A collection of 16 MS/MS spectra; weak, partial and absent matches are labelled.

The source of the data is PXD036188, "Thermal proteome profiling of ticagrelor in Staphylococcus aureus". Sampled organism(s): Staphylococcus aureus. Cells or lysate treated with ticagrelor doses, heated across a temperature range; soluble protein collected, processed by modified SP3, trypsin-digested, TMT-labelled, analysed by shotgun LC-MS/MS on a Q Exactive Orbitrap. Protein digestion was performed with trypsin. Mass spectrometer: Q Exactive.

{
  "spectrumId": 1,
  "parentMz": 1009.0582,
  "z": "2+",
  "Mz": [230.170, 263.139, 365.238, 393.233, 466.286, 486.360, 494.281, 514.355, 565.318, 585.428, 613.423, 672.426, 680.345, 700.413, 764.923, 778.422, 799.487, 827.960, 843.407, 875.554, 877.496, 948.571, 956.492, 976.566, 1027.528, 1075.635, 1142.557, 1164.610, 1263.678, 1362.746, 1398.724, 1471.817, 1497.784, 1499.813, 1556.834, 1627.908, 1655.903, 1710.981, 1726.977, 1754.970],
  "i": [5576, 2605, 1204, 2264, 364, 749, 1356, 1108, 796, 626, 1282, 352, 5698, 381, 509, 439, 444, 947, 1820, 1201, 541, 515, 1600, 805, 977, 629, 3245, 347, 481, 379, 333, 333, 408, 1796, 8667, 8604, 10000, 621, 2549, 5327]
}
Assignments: 263.139 = y2 +PF; 875.554 = y6; 393.233 = b1 +[+229.1629]-Y; 494.281 = b2 +T; 565.318 = b3 +A; 680.345 = b4 +D; 843.407 = b5 +Y; 956.492 = b6 +L; 1027.528 = b7 +A; 1142.557 = b8 +D; 1499.813 = b9 +K[+229.1629]; 1556.834 = b10 +G; 1655.903 = b11 +V; 1754.970 = b12 +V; 365.238 = a1; 466.286 = a2; 1471.817 = a9; 1627.908 = a11; 1726.977 = a12; 514.355 = internal K[+229.1629]GV; 613.423 = internal K[+229.1629]GVV; 230.170 = cleaved tag
Assignment: [+229.1629]-YTADYLADK[+229.1629]GVVPF (prob. 99%)
Mass error: +2.2 ppm
Backbone bonds with an ion: 12 of 13
Measured neutral mass: 2016.102 Da

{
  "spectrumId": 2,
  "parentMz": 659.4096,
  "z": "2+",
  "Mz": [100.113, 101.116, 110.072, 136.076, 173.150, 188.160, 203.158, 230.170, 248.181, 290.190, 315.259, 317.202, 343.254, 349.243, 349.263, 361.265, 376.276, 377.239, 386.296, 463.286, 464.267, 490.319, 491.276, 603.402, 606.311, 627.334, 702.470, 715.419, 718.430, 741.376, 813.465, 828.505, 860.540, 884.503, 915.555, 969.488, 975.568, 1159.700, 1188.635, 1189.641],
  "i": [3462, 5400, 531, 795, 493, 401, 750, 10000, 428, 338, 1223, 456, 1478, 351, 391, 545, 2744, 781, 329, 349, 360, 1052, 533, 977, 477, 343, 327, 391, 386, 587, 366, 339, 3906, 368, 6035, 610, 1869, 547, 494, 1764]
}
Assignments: 376.276 = y1 +K[+229.1629]; 490.319 = y2 +N; 603.402 = y3 +L; 702.470 = y4 +V; 860.540 = y6 +GT; 975.568 = y7 +N[+0.9840]; 343.254 = b1 +[+229.1629]-I; 715.419 = b5; 828.505 = b6 +L; 315.259 = a1; 230.170 = cleaved tag
Assignment: [+229.1629]-IN[+0.9840]GTVLNK[+229.1629] (prob. 99%)
Mass error: -1.7 ppm
Backbone bonds with an ion: 6 of 7
Measured neutral mass: 1316.805 Da

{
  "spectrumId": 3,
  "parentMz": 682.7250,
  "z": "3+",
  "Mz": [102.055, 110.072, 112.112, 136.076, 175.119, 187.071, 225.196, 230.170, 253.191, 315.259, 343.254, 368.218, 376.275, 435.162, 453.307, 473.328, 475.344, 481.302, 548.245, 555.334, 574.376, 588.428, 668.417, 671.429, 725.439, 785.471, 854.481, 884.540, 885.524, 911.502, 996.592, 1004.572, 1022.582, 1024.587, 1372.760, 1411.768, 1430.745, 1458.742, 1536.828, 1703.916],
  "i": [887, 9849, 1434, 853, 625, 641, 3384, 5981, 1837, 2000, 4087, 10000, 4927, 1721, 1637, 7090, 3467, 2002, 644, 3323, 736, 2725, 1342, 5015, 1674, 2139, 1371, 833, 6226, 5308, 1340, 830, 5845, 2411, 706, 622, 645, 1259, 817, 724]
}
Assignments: 376.275 = y1 +K[+229.1629]; 475.344 = y2 +V; 588.428 = y3 +I; 885.524 = y6 +E[-18.0106]GE; 1022.582 = y7 +H; 1703.916 = y14; 343.254 = b1 +[+229.1629]-L; 555.334 = b3 +PD; 668.417 = b4 +I; 725.439 = b5 +G; 854.481 = b6 +E; 911.502 = b7 +G; 1024.587 = b8 +I; 1458.742 = b12; 1004.572 = y7-H2O; 315.259 = a1; 996.592 = a8; 1430.745 = a12; 187.071 = internal GE; 435.162 = internal HE[-18.0106]GE; 102.055 = E immonium; 110.072 = H immonium; 230.170 = cleaved tag
Assignment: [+229.1629]-LPDIGEGIHE[-18.0106]GEIVK[+229.1629] (prob. 45%); or [+229.1629]-LPDIGEGIHEGE[-18.0106]IVK[+229.1629] (prob. 45%)
Measured neutral mass: 2045.153 Da

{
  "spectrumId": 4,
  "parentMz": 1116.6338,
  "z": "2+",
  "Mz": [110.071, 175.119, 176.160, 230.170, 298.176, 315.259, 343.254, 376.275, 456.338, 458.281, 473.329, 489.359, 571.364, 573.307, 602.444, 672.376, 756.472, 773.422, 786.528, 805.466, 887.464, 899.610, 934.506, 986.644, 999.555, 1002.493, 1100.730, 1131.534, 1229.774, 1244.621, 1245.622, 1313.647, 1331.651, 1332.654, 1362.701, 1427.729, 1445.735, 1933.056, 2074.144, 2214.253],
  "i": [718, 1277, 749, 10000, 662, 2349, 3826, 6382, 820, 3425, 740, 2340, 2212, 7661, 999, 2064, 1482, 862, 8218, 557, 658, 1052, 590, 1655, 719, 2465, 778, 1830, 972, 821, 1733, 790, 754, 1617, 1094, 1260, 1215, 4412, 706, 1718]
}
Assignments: 376.275 = y1 +K[+229.1629]; 489.359 = y2 +L; 602.444 = y3 +L; 786.528 = y5 +PS; 899.610 = y6 +L; 986.644 = y7 +S; 343.254 = b1 +[+229.1629]-I; 458.281 = b2 +D; 573.307 = b3 +D; 672.376 = b4 +V; 773.422 = b5 +T; 887.464 = b6 +N; 1002.493 = b7 +D; 1131.534 = b8 +E; 1244.621 = b9 +I; 1331.651 = b10 +S; 1313.647 = b10-H2O; 315.259 = a1; 298.176 = internal SLP; 230.170 = cleaved tag; 1245.622 = b9 M+1; 1332.654 = b10 M+1
Assignment: [+229.1629]-IDDVTNDEISLPSLLK[+229.1629] as its M+2 isotope (prob. 99%)
Backbone bonds with an ion: 14 of 15
Measured neutral mass: 2231.253 Da (M+2 peak)

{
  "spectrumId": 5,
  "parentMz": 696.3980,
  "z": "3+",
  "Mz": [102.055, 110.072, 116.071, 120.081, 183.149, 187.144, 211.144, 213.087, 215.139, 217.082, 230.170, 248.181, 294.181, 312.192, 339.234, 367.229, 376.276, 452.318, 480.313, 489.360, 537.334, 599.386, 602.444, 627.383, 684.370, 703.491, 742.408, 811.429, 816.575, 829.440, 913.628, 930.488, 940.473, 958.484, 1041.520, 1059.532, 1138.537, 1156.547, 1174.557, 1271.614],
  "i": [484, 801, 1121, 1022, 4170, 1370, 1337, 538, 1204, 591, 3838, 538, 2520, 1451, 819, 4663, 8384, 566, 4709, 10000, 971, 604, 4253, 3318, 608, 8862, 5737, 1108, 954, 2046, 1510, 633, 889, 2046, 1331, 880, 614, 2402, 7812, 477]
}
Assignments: 376.276 = y1 +K[+229.1629]; 489.360 = y2 +I; 602.444 = y3 +L; 703.491 = y4 +T; 816.575 = y5 +I; 913.628 = y6 +P; 367.229 = b1 +[+229.1629]-H; 480.313 = b2 +I; 627.383 = b3 +F; 742.408 = b4 +N[+0.9840]; 829.440 = b5 +S; 958.484 = b6 +E; 1059.532 = b7 +T; 1174.557 = b8 +D; 1271.614 = b9 +P; 811.429 = b5-H2O; 940.473 = b6-H2O; 1041.520 = b7-H2O; 1156.547 = b8-H2O; 339.234 = a1; 452.318 = a2; 599.386 = a3; 930.488 = a6; 183.149 = internal PI-CO; 187.144 = internal IT-CO; 211.144 = internal PI; 213.087 = internal DP; 215.139 = internal IT; 217.082 = internal SE; 294.181 = internal PIT-H2O; 312.192 = internal PIT; 102.055 = E immonium; 110.072 = H immonium; 120.081 = F immonium; 230.170 = cleaved tag
Assignment: [+229.1629]-HIFN[+0.9840]SETDPITLIK[+229.1629] (prob. 99%)
Mass error: +0.3 ppm
Backbone bonds with an ion: 13 of 13
Measured neutral mass: 2086.172 Da

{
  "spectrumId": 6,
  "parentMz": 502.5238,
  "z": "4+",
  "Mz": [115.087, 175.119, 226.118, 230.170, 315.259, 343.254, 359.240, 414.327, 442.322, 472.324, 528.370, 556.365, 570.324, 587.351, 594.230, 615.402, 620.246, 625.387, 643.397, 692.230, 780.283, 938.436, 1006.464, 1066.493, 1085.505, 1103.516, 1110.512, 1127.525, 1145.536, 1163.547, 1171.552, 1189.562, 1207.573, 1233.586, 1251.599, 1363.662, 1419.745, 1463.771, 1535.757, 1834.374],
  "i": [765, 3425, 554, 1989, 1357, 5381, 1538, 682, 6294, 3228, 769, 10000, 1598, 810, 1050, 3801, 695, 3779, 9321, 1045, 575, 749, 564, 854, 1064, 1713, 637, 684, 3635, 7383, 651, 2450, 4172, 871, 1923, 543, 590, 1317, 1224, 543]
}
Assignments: 175.119 = y1 +R; 359.240 = y3 +AL; 472.324 = y4 +L; 1251.599 = y12; 343.254 = b1 +[+229.1629]-L; 442.322 = b2 +V; 556.365 = b3 +N; 643.397 = b4 +S; 1535.757 = b13; 1233.586 = y12-H2O; 625.387 = b4-H2O; 315.259 = a1; 414.327 = a2; 528.370 = a3; 615.402 = a4; 226.118 = internal PQ; 230.170 = cleaved tag
Assignment: [+229.1629]-LVNSLPQGATATDLALR and a calcium ion in place of two protons (+37.947 Da), position not fixed by the fragments (prob. 90%)
Measured neutral mass: 2006.066 Da

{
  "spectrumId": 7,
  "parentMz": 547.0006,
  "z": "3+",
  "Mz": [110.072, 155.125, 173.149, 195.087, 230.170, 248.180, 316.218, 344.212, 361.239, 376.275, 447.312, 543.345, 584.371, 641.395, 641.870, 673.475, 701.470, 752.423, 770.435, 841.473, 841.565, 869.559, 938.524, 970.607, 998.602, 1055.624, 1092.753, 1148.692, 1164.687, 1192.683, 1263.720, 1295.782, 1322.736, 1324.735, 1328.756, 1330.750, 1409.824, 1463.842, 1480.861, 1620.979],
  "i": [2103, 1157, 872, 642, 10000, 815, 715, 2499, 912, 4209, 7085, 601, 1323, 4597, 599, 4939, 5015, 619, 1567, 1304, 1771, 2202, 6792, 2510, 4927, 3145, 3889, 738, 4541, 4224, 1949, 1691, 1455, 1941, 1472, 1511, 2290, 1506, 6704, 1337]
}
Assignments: 376.275 = y1 +K[+229.1629]; 447.312 = y2 +A; 584.371 = y3 +H; 641.395 = y4 +G; 770.435 = y5 +E; 841.473 = y6 +A; 938.524 = y7 +P; 1295.782 = y8 +K[+229.1629]; 344.212 = b1 +[+229.1629]-N; 701.470 = b2 +K[+229.1629]; 869.559 = b4 +PA; 998.602 = b5 +E; 1055.624 = b6 +G; 1192.683 = b7 +H; 1263.720 = b8 +A; 752.423 = y5-H2O; 316.218 = a1; 673.475 = a2; 841.565 = a4; 970.607 = a5; 1164.687 = a7; 195.087 = internal GH; 110.072 = H immonium; 230.170 = cleaved tag
Assignment: [+229.1629]-NK[+229.1629]PAEGHAK[+229.1629] (prob. 99%)
Mass error: -1.3 ppm
Backbone bonds with an ion: 8 of 8
Measured neutral mass: 1637.980 Da

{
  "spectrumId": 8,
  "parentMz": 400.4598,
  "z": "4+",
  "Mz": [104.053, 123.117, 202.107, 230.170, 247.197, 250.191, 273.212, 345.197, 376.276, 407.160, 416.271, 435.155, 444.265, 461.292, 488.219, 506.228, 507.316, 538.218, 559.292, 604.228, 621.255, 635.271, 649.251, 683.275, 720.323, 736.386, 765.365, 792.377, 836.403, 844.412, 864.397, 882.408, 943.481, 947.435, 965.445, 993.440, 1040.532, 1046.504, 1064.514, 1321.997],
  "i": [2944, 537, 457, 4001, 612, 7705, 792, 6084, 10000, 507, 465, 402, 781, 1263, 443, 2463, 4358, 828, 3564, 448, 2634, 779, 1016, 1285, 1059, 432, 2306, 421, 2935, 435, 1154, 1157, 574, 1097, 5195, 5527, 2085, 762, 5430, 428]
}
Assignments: 376.276 = y1 +K[+229.1629]; 507.316 = y2 +M; 844.412 = y5 +AE[+37.9469]V; 943.481 = y6 +V; 1040.532 = y7 +P; 345.197 = b1 +[+229.1629]-D; 444.265 = b2 +V; 559.292 = b3 +D; 993.440 = b7; 416.271 = a2; 965.445 = a7; 435.155 = internal PVAE[+37.9469]; 104.053 = M immonium; 230.170 = cleaved tag
Assignment: [+229.1629]-DVDPVAEVMK[+229.1629] + a calcium ion in place of two protons (+37.947 Da) (site open) (prob. 90%)
Measured neutral mass: 1597.810 Da

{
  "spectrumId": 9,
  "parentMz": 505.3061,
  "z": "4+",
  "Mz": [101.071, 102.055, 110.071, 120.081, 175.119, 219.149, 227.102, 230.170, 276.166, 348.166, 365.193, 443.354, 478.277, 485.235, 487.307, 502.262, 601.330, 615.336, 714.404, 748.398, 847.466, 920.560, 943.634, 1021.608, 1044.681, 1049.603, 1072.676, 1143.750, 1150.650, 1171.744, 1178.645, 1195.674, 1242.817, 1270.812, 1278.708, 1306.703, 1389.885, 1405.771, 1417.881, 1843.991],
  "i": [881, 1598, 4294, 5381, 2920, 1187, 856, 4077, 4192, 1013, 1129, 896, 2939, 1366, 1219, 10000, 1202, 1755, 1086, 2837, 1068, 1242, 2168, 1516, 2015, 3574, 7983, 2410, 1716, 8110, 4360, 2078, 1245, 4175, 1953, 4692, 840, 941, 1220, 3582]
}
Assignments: 175.119 = y1 +R; 276.166 = y2 +T; 502.262 = y4 +PE; 601.330 = y5 +V; 748.398 = y6 +F; 847.466 = y7 +V; 943.634 = b4; 1072.676 = b5 +E; 1171.744 = b6 +V; 1270.812 = b7 +V; 1417.881 = b8 +F; 485.235 = y4-NH3; 443.354 = a2; 1044.681 = a5; 1143.750 = a6; 1242.817 = a7; 1389.885 = a8; 227.102 = internal PE; 487.307 = internal K[+229.1629]E; 102.055 = E immonium; 120.081 = F immonium; 230.170 = cleaved tag
Assignment: K[+229.1629]LDK[+229.1629]EVVFVPETR (prob. 95%)
Mass error: -1.2 ppm
Backbone bonds with an ion: 8 of 12
Measured neutral mass: 2017.195 Da

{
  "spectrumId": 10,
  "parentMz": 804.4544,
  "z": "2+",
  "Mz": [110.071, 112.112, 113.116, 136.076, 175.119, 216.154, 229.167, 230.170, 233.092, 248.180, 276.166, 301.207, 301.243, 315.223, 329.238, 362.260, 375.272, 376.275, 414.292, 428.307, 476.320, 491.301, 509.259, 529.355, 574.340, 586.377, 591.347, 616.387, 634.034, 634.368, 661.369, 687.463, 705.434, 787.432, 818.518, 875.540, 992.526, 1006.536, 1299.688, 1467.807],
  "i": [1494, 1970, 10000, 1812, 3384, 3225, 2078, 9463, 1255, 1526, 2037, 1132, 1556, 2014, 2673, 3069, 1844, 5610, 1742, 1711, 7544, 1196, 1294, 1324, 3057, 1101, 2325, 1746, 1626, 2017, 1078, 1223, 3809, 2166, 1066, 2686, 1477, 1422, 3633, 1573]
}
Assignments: 376.275 = y1 +K[+229.1629]; 491.301 = y2 +D; 1006.536 = y7; 329.238 = b1 +[+229.1629]-V; 428.307 = b2 +V; 301.243 = a1; 230.170 = cleaved tag
Assignment: [+229.1629]-VVSSPSFSPDK[+229.1629] (prob. 40%)
Measured neutral mass: 1606.894 Da

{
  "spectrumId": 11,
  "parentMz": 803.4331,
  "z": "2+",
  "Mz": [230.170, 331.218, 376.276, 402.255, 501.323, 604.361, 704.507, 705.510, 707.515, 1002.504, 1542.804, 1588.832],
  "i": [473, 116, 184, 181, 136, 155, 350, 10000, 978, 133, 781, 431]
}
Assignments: 604.361 = y3 +NK[+229.1629]N; 331.218 = b1 +[+229.1629]-T; 402.255 = b2 +A; 501.323 = b3 +V; 1002.504 = b8; 230.170 = cleaved tag
Assignment: [+229.1629]-TAVSNNADNK[+229.1629]N (prob. 90%)
Mass error: -0.5 ppm
Backbone bonds with an ion: 4 of 10
Measured neutral mass: 1604.852 Da

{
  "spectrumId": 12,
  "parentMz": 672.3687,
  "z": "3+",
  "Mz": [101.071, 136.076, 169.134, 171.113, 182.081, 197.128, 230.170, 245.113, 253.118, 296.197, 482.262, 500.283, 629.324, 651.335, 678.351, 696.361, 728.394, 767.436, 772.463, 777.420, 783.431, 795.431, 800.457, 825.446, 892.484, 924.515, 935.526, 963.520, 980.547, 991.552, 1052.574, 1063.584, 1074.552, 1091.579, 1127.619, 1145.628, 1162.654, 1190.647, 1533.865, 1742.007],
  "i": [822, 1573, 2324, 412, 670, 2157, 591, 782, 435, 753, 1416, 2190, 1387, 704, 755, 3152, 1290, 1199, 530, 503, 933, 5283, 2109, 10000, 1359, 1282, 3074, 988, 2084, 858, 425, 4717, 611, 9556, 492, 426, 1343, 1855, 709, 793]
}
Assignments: 245.113 = y2 +PE; 500.283 = y4 +VR; 629.324 = y5 +E; 728.394 = y6 +V; 825.446 = y7 +P; 924.515 = y8 +V; 1052.574 = y9 +Q; 800.457 = b6; 963.520 = b7 +Y; 482.262 = b7 2+; 1091.579 = b8 +Q; 1190.647 = b9 +V; 783.431 = b6-NH3; 1074.552 = b8-NH3; 772.463 = a6; 935.526 = a7; 1063.584 = a8; 1162.654 = a9; 169.134 = internal VP-CO; 197.128 = internal VP; 296.197 = internal VPV; 101.071 = Q immonium; 136.076 = Y immonium; 230.170 = cleaved tag
Assignment: [+229.1629]-RVGGSNYQVPVEVRPE (prob. 99%)
Mass error: +2.2 ppm
Backbone bonds with an ion: 8 of 15
Measured neutral mass: 2014.084 Da

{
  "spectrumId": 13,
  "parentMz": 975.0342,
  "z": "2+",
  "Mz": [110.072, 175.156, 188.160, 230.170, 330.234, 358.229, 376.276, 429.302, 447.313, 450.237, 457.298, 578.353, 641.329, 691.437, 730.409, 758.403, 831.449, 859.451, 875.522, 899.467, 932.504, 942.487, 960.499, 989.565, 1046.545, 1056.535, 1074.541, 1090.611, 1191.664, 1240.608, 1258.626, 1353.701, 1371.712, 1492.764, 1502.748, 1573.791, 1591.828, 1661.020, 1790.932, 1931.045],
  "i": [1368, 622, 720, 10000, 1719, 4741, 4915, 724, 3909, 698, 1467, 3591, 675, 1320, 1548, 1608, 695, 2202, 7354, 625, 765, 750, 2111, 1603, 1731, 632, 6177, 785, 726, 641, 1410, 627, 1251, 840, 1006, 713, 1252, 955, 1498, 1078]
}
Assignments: 376.276 = y1 +K[+229.1629]; 447.313 = y2 +A; 578.353 = y3 +M; 691.437 = y4 +L; 875.522 = y6 +PS; 989.565 = y7 +N; 1090.611 = y8 +T; 1191.664 = y9 +T; 1492.764 = y12 +D[-18.0106]GF; 1591.828 = y13 +V; 358.229 = b1 +[+229.1629]-Q; 457.298 = b2 +V; 758.403 = b5 +D[-18.0106]GF; 859.451 = b6 +T; 960.499 = b7 +T; 1074.541 = b8 +N; 1258.626 = b10 +PS; 1371.712 = b11 +L; 1502.748 = b12 +M; 1573.791 = b13 +A; 942.487 = b7-H2O; 1056.535 = b8-H2O; 1240.608 = b10-H2O; 1353.701 = b11-H2O; 330.234 = a1; 429.302 = a2; 730.409 = a5; 932.504 = a7; 1046.545 = a8; 230.170 = cleaved tag
Assignment: [+229.1629]-QVD[-18.0106]GFTTNPSLMAK[+229.1629] (prob. 85%)
Mass error: +2.3 ppm
Backbone bonds with an ion: 10 of 13
Measured neutral mass: 1948.054 Da

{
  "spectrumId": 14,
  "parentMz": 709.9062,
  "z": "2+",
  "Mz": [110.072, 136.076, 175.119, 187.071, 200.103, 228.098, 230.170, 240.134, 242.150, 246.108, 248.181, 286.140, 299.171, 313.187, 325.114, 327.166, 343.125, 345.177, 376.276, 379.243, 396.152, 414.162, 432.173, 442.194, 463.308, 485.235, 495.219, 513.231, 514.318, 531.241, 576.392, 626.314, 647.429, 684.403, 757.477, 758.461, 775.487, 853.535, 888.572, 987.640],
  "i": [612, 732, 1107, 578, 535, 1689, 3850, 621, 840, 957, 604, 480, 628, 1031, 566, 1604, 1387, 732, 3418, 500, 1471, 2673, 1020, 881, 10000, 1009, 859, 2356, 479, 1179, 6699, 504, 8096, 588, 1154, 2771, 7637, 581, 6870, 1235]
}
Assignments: 376.276 = y1 +K[+229.1629]; 463.308 = y2 +S; 576.392 = y3 +I; 647.429 = y4 +A; 775.487 = y5 +Q; 888.572 = y6 +I; 987.640 = y7 +V; 187.071 = b2 +AD; 432.173 = b5 +SGT; 531.241 = b6 +V; 757.477 = y5-H2O; 758.461 = y5-NH3; 414.162 = b5-H2O; 513.231 = b6-H2O; 626.314 = b7-H2O; 246.108 = a3; 200.103 = internal QA; 242.150 = internal IQ; 313.187 = internal IQA; 345.177 = internal SGTV; 230.170 = cleaved tag
Assignment: ADSGTVIQAISK[+229.1629] (prob. 99%)
Mass error: -0.1 ppm
Backbone bonds with an ion: 8 of 11
Measured neutral mass: 1417.798 Da

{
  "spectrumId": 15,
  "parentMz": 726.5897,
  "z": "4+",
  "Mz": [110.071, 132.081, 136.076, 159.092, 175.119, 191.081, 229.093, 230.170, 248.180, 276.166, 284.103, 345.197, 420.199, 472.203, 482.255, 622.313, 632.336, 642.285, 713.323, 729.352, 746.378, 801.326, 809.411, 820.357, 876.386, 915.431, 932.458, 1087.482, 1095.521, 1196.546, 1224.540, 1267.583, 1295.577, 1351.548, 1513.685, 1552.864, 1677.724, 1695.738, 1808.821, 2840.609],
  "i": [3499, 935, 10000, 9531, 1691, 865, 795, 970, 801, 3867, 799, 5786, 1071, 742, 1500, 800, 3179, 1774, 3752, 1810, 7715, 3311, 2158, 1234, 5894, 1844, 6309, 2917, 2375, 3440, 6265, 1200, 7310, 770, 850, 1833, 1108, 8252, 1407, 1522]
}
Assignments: 175.119 = y1 +R; 276.166 = y2 +T; 632.336 = y5 +NIE; 746.378 = y6 +N; 932.458 = y7 +W; 1095.521 = y8 +Y; 345.197 = b1 +[+229.1629]-N[+0.9840]; 482.255 = b2 +H; 642.285 = b3 +C[+57.0215]; 713.323 = b4 +A; 876.386 = b5 +Y; 1087.482 = b7 +PN; 1224.540 = b8 +H; 1295.577 = b9 +A; 1695.738 = b13; 1808.821 = b14 +I; 729.352 = y6-NH3; 915.431 = y7-NH3; 1677.724 = b13-H2O; 1196.546 = a8; 1267.583 = a9; 229.093 = internal NN; 420.199 = internal PNHA; 110.071 = H immonium; 136.076 = Y immonium; 159.092 = W immonium; 230.170 = cleaved tag
Assignment: [+229.1629]-N[+0.9840]HC[+57.0215]AYPNHAPTSDIYWNNIETR (prob. 99%)
Mass error: +0.0 ppm
Backbone bonds with an ion: 15 of 21
Measured neutral mass: 2902.330 Da

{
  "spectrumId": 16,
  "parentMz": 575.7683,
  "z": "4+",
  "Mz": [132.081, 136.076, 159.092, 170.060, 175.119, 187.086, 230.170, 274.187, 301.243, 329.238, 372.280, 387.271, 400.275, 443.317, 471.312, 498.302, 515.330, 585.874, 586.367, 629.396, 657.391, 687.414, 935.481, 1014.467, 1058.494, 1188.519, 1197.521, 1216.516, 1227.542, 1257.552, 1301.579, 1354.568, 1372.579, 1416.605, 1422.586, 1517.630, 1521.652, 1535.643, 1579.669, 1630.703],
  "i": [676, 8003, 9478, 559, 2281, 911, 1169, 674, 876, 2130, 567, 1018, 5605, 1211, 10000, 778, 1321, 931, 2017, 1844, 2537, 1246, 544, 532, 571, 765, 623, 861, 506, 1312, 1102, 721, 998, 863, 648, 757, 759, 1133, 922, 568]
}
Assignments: 175.119 = y1 +R; 274.187 = y2 +V; 387.271 = y3 +L; 515.330 = y4 +Q; 586.367 = y5 +A; 687.414 = y6 +T; 329.238 = b1 +[+229.1629]-V; 400.275 = b2 +A; 471.312 = b3 +A; 657.391 = b4 +W; 1216.516 = b8; 498.302 = y4-NH3; 1416.605 = y12-CH4SO; 1579.669 = y13-CH4SO; 301.243 = a1; 372.280 = a2; 443.317 = a3; 629.396 = a4; 1188.519 = a8; 136.076 = Y immonium; 159.092 = W immonium; 230.170 = cleaved tag
Assignment: [+229.1629]-VAAWYDNEM[+15.9949]SYTAQLVR + a calcium ion in place of two protons (+37.947 Da) (site open) (prob. 90%)
Measured neutral mass: 2299.044 Da